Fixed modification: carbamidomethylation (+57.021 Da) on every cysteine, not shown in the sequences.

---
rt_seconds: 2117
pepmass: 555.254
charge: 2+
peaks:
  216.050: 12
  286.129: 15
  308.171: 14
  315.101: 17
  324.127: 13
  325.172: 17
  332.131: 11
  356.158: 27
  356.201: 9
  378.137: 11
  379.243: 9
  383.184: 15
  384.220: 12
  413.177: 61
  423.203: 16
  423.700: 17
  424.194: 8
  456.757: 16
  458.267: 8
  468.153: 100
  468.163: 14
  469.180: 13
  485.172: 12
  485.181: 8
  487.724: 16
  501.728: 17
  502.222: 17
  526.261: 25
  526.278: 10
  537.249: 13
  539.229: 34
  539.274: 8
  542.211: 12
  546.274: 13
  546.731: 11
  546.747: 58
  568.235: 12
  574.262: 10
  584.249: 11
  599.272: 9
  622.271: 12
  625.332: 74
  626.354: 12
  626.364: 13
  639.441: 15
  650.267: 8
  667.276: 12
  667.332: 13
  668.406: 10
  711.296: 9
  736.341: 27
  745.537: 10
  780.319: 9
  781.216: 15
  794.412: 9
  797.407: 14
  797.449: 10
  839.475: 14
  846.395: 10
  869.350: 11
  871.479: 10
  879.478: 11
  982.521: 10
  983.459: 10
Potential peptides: {"QLY[Phospho]VLGHEA": "95%"}
Mods: phosphorylation on Y3; Elemental formula: C47H73N12O17P; Monoisotopic mass: 1108.4954 Da; Explained intensity: 41%; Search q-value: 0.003; Observed mass: 1108.493 Da; Order not fixed by the main ion series: Q1-Y3, H7-A9
Explained peaks: 308.171 int(LGH); 356.158 y3; 413.177 y4; 468.153 b3-17; 485.181 b3; 501.728 b8-18^2+; 502.222 b8-17^2+; 526.261 y5; 546.747 parent-17^2+; 584.249 b4; 625.332 y6; 736.341 b6-18

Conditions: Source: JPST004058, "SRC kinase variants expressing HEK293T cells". The sample was obtained from Homo sapiens. Experimental condition: strain: HEK293T; material: cell lysate; extract: TiO2 phosphopeptide enrichment. Digestion of the proteins employed trypsin.